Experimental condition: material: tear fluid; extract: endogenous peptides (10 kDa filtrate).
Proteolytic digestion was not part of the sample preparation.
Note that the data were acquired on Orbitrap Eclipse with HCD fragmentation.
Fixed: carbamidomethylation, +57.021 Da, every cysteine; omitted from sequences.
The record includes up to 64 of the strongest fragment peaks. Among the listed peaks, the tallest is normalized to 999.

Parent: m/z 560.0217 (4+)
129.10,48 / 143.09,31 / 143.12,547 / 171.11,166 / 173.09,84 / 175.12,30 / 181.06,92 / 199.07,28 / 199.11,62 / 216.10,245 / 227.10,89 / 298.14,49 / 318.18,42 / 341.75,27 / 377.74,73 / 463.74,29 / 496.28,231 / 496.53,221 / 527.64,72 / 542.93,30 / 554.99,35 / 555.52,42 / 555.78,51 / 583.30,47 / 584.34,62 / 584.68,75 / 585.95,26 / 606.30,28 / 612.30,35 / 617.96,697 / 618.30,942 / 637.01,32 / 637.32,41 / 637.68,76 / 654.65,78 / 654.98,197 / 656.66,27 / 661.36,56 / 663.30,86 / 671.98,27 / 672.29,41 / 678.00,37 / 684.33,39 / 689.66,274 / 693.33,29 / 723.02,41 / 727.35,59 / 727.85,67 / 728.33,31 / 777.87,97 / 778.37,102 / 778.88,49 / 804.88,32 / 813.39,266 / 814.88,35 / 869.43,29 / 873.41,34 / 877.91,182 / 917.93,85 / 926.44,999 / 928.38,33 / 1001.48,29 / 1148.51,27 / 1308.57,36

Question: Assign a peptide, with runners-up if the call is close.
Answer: AVSQPEATKCFQWQRNMR, almost certain, 99%

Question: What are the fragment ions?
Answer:
926.44,y14^2
618.30,y14^3+i
617.96,y14^3
143.12,a2
689.66,y16^3
813.39,y12^2
216.10,int SQ
877.91,y13^2
171.11,b2
778.37,y11^2+i
777.87,y11^2
227.10,int PE
663.30,y9^2
917.93,y14-17^2
173.09,int AT
199.11,int PE-28
727.35,y10^2
555.78,precursor-17^4
298.14,int PEA
583.30,y8^2
555.52,precursor-18^4
1308.57,y9-17
612.30,b6
873.41,y6-17
804.88,y12-17^2
175.12,y1
1001.48,y7-17

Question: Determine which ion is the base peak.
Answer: The m/z 926.44 peak is y14^2, meaning the last 14 residues (PEATKCFQWQRNMR), charge 2+.

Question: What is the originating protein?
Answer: Lactotransferrin (LTF, P02788), residues 29 to 46.

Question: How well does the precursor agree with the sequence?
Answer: Theoretical m/z 560.0230; mass error -2.4 ppm.